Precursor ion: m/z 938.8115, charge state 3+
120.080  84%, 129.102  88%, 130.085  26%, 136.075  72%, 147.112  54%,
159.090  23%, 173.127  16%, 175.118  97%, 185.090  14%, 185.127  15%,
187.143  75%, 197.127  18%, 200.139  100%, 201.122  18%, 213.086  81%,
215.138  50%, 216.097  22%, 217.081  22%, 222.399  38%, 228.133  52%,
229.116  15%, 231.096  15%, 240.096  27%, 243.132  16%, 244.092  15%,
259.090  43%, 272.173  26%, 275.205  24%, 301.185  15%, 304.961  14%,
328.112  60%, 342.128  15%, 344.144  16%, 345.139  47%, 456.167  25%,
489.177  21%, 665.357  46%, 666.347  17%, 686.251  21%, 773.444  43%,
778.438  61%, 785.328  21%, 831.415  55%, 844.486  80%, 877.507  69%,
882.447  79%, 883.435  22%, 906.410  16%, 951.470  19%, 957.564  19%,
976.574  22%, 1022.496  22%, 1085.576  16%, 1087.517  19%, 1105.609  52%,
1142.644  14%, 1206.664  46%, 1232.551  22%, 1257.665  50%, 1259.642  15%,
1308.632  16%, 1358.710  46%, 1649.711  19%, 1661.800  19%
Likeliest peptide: ETEEIKDLEQQLTDGQIAANEALKK (0.90)
Mods: none; Mass error: -6.0 ppm; Protein match: Centriolin (Cntrl, A2AL36); Protein positions: 589-613; Taxon: Mus musculus; Observed mass: 2813.413 Da; Residues the ladder does not order: E1-T2, I5-E9, Q10-L12, G15-Q16, A19-L23
What each peak is: {"y1 +K": 147.112, "y2 +K": 275.205, "y7": 773.444, "y8 +A": 844.486, "y9 +I": 957.564, "y11 +GQ": 1142.644, "y12 +D": 1257.665, "y13 +T": 1358.710, "b2 +ET": 231.096, "b4 +EE": 489.177, "b9": 1087.517, "y1-H2O": 129.102, "y1-NH3": 130.085, "b2-H2O": 213.086, "b3-H2O": 342.128}

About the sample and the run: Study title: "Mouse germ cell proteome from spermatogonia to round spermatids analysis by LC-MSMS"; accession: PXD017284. The sample was obtained from Mus musculus. Conditions of this sample: material: male germ cells; fraction: fraction 1. Proteins were subjected to digestion with trypsin. Fragmentation: HCD; instrument: Q Exactive HF.